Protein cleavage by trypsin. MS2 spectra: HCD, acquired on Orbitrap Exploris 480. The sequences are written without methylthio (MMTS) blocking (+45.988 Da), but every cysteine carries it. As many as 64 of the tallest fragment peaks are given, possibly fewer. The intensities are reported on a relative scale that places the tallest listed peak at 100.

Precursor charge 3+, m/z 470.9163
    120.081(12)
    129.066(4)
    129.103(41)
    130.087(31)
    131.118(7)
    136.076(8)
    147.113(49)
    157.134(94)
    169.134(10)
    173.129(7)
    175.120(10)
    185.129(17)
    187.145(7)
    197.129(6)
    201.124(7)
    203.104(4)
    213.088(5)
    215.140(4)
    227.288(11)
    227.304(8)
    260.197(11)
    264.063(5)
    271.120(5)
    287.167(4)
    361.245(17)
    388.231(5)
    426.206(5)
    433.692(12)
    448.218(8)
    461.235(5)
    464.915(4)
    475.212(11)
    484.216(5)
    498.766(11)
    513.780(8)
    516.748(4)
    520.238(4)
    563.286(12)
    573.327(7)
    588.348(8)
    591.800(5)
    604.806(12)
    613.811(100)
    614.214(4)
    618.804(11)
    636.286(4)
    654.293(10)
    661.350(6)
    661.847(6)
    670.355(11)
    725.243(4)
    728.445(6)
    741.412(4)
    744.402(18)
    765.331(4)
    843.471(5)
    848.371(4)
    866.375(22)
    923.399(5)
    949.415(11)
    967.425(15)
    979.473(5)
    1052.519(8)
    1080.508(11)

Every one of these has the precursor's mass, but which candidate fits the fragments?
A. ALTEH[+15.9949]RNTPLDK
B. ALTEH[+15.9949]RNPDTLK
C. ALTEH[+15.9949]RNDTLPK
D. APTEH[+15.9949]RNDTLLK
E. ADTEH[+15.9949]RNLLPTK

B, sequence ALTEH[+15.9949]RNPDTLK. Matched ions (b and y): 9 for A, 11 for B, 9 for C, 4 for D and 2 for E.

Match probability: 90%
Identified fragments: 129.103 y1-H2O; 130.087 y1-NH3; 147.113 y1; 157.134 a2; 185.129 b2; 187.145 internal LT-CO; 197.129 internal LT-H2O; 213.088 internal PD; 215.140 internal LT; 260.197 y2; 287.167 y5++; 361.245 y3; 464.915 precursor-H2O+++; 498.766 y8++; 516.748 b9-H2O++; 563.286 y9++; 573.327 y5; 604.806 y10-H2O++; 613.811 y10++; 661.350 y11-H2O++; 661.847 y11-H2O++ isotope; 670.355 y11++; 843.471 y7